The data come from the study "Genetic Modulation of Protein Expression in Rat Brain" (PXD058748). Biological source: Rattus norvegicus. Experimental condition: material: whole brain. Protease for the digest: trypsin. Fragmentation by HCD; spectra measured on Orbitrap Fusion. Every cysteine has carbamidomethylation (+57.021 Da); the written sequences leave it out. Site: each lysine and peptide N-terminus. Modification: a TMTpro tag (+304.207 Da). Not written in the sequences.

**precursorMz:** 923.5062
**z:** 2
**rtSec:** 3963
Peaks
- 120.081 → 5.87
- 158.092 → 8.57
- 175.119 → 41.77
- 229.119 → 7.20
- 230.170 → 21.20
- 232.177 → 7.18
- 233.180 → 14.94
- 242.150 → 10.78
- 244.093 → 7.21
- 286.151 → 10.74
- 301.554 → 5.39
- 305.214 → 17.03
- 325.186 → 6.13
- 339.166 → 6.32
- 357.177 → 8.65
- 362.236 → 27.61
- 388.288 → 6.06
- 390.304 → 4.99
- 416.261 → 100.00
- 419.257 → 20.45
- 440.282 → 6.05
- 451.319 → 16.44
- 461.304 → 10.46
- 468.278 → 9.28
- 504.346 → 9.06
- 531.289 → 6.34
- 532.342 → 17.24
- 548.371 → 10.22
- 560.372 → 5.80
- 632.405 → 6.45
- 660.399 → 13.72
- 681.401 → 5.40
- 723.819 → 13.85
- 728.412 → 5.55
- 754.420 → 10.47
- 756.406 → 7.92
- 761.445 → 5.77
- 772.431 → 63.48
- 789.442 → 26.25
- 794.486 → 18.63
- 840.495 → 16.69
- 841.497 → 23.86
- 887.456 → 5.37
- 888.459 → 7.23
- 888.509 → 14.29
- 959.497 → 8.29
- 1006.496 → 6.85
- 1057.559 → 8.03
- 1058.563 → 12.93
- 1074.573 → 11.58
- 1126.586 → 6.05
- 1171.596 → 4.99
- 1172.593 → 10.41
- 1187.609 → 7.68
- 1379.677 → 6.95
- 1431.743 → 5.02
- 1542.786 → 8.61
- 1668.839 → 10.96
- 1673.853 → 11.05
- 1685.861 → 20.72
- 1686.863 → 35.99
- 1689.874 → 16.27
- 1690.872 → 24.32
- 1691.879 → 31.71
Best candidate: GGLQEVADQLDLQR (prob. 99%)
Calculated monoisotopic mass: 1844.9917 Da
Precursor error: +3.3 ppm
Share of listed intensity explained: 50%
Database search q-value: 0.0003
Protein's organism: Rattus norvegicus
Measured neutral mass: 1844.998 Da
Residues whose order the peaks leave open: Q9-L10, L12-Q13
Peak annotations:
175.119: y1
416.261: y3
531.289: y4
772.431: y6
887.456: y7
1057.559: y9
362.236: b1
419.257: b2
532.342: b3
660.399: b4
789.442: b5
888.509: b6
1074.573: b8
158.092: y1-NH3
286.151: y2-NH3
754.420: y6-H2O
504.346: a3
632.405: a4
761.445: a5
229.119: internal-EV
242.150: internal-LQ
244.093: internal-DQ
339.166: internal-QEV-H2O
357.177: internal-QEV
305.214: whole tag